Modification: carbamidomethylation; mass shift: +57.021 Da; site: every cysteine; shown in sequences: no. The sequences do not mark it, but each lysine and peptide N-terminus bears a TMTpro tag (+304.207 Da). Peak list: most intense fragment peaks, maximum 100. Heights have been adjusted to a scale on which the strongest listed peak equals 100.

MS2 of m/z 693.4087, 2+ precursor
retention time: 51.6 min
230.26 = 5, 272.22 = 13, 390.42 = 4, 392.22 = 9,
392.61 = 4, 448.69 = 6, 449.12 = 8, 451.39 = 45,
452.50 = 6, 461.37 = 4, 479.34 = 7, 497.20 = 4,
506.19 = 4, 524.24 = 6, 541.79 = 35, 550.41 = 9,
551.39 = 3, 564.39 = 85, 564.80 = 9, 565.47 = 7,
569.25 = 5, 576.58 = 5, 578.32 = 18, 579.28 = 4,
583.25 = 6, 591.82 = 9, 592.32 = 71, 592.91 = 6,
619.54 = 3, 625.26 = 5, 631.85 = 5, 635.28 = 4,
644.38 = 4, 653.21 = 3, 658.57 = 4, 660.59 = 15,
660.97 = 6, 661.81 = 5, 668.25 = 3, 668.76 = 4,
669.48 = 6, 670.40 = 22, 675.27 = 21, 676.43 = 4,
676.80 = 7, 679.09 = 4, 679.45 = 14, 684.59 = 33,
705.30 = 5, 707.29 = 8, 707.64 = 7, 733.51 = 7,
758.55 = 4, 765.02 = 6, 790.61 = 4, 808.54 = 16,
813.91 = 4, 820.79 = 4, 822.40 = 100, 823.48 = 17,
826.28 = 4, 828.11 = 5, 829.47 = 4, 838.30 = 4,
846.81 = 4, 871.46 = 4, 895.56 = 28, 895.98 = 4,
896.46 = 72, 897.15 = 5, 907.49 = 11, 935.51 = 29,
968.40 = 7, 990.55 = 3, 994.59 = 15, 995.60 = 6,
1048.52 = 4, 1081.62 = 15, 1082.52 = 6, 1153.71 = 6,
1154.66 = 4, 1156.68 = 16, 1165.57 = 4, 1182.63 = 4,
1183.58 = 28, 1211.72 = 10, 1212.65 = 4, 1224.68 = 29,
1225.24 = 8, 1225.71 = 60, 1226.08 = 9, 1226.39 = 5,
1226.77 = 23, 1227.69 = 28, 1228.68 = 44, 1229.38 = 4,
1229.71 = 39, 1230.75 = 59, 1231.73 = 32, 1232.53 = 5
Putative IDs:
  SSVEDIK (almost certain)
Precursor error: -2.2 ppm | Explained intensity: 31% | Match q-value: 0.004
Annotated peaks:
* 392.22 = b1
* 451.39 = y1
* 452.50 = y1 13C
* 461.37 = b2-H2O
* 479.34 = b2
* 550.41 = a3
* 564.39 = y2
* 578.32 = b3
* 579.28 = b3 13C
* 679.45 = y3
* 684.59 = prec-H2O²⁺
* 707.29 = b4
* 808.54 = y4
* 822.40 = b5
* 823.48 = b5 13C
* 907.49 = y5
* 935.51 = b6
* 994.59 = y6
* 995.60 = y6 13C

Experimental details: In terms of species, the sample is from Homo sapiens. Protein cleavage by trypsin. The peptide ions were fragmented by CID; the mass spectrometer was Orbitrap Fusion Lumos. Fragment masses are of low resolution, good to about 0.5 m/z.